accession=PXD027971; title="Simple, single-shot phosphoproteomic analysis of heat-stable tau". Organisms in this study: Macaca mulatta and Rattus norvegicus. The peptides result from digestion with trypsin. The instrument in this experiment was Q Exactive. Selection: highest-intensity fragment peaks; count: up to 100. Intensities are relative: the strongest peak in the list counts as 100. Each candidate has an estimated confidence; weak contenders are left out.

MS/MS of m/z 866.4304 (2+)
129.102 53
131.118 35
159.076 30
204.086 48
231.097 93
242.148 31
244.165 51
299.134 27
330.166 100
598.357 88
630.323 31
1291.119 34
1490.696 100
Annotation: y2 +PK = 244.17, y6 = 598.36, b2 +TE = 231.10, b3 +V = 330.17, y1-H2O = 129.10, int GT = 159.08
Interpretation: TEVVM[Oxidation]NSQQTPVGTPK
Confidence in the match: 0.90
Error: -2.7 ppm
Bond coverage: 4 of 15
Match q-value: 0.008
Precursor neutral mass: 1730.846 Da
Order taken from the database: T1-E2, V4-T10, P11-T14, P15-K16